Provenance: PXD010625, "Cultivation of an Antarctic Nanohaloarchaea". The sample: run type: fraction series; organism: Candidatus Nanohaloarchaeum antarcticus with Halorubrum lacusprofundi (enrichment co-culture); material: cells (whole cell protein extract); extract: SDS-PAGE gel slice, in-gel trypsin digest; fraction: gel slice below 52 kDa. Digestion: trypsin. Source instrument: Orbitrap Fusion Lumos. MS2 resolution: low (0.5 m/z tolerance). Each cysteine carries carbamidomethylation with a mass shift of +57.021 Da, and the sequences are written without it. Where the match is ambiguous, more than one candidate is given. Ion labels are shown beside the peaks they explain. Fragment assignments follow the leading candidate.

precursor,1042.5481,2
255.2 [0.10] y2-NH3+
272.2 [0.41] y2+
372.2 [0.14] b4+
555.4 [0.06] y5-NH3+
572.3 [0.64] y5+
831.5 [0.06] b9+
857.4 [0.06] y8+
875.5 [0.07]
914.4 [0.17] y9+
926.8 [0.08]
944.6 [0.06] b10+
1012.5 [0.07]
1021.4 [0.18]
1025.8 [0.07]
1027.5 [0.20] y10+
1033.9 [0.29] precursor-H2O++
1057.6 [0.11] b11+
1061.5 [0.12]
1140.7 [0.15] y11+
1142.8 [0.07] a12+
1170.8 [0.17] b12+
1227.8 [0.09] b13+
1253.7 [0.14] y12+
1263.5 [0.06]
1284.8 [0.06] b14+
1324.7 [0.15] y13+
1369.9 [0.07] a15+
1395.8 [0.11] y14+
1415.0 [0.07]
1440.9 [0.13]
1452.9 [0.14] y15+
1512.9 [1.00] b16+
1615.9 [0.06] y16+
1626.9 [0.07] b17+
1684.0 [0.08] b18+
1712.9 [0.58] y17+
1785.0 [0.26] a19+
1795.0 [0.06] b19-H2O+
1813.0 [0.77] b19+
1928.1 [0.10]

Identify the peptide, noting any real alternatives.
GGTRPYGAALLIGGIDNGEPR
Certainty: 99%

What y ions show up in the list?
y2, y5, y8, y9, y10, y11, y12, y13, y14, y15, y16 and y17.